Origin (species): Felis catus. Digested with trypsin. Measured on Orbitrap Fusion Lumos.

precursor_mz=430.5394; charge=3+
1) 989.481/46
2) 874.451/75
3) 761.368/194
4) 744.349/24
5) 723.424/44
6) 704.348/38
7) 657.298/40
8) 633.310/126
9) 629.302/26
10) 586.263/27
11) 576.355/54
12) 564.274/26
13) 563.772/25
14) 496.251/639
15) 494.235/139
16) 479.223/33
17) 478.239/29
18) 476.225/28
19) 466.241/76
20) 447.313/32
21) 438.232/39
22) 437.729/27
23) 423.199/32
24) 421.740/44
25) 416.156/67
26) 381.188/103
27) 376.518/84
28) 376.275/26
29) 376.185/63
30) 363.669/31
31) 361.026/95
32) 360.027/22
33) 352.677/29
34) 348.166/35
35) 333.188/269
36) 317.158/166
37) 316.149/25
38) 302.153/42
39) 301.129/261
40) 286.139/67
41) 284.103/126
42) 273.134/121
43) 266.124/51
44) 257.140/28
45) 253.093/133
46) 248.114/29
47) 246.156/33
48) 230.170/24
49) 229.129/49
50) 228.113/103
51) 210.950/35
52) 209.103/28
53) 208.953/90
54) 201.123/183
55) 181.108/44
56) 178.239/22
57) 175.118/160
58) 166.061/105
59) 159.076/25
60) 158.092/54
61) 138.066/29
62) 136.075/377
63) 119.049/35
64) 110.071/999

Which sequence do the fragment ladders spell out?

The precursor at m/z 430.5394 with charge 3+ has a neutral mass of 1288.596 Da.

The y ions, taken from the C-terminus, build up from water plus a proton (19.018):
y1 175.118: +156.100 = R
y2 246.156: +71.038 = A
y3 333.188: +87.032 = S
y4 496.251: +163.063 = Y
y5 633.310: +137.059 = H
y6 704.348: +71.038 = A
y7 761.368: +57.020 = G
y8 874.451: +113.083 = L/I
y9 989.481: +115.030 = D
Difference between MH+ and the last y ion: 300.12 = possibly H + Y, or N + W (order not shown)

b ladder from the N-terminus, baseline proton = 1.007:
b2 301.129: +300.122 = possibly H + Y, or N + W (order not shown)
b3 416.156: +115.027 = D
b5 586.263: +170.107 = possibly A + V, or G + L/I (order not shown)
b6 657.298: +71.035 = A

Reading, N- to C-terminus: <gap 300.122>DLGAHYSAR (unresolved stretches are given as masses). Each L may be isoleucine.

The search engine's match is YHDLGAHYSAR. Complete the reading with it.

Gap 300.122 -> YH (300.122)
The whole peptide comes to 1288.595 Da, against 1288.596 measured.

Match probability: 0.99
Fragment assignments:
110.071	imm. H
136.075	imm. Y
158.092	y(1)-NH3
159.076	internal SA
175.118	y(1)
181.108	internal AH-CO
209.103	internal AH
229.129	y(2)-NH3
246.156	y(2)
253.093	internal HD
266.124	internal GAH
273.134	a(2)
286.139	internal DLG
301.129	b(2)
317.158	y(5) 2+
333.188	y(3)
352.677	y(6) 2+
376.185	y(10) 3+
376.518	y(10) 3+ isotope
381.188	y(7) 2+
416.156	b(3)
423.199	internal HDLG
437.729	y(8) 2+
478.239	y(4)-H2O
496.251	y(4)
563.772	y(10) 2+
564.274	y(10) 2+ isotope
586.263	b(5)
629.302	a(6)
633.310	y(5)
657.298	b(6)
704.348	y(6)
761.368	y(7)
874.451	y(8)
989.481	y(9)